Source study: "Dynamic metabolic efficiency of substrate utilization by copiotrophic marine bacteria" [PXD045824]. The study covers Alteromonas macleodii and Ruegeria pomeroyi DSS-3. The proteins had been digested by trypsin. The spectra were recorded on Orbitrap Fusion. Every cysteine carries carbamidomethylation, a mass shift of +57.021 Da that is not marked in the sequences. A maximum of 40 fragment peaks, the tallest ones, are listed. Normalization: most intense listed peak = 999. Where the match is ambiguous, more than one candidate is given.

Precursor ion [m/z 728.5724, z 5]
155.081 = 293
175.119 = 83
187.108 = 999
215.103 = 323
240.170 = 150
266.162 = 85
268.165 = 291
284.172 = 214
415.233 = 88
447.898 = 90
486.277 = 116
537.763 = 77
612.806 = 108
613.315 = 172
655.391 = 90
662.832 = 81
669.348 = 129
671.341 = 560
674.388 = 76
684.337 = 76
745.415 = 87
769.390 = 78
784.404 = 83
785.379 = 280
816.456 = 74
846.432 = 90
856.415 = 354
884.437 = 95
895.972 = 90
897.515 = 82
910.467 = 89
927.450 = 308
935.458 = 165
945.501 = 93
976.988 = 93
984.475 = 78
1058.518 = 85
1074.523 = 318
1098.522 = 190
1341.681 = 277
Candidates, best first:
1. DVLELHNGGYVSVKPGTTETSIPGIFAAGDLTDHK [90%]
Mods: none; Chemical formula: C161H252N42O54; Calculated mass: 3637.8264 Da; Precursor error: -0.2 ppm; Intensity explained: 71%; Source protein: Thioredoxin reductase (trxB, Q5LUZ9); Protein positions: 253-287; Taxon: Ruegeria pomeroyi; Order not fixed by the main ion series: D1-V2, L3-G9, V11-I22, P23-I25, G29-D33, H34-K35
Assigned peaks: y2 = 284.172, y7 = 785.379, y8 = 856.415, y9 = 927.450, y10 = 1074.523, y10²⁺ = 537.763, y13 = 1341.681, y13²⁺ = 671.341, y13³⁺ = 447.898, b2 = 215.103, b9 = 935.458, b10 = 1098.522, y2-H2O = 266.162, y13-NH3²⁺ = 662.832, a2 = 187.108, prec⁴⁺ = 910.467, internal PG = 155.081, internal IPG = 268.165, internal PGIF = 415.233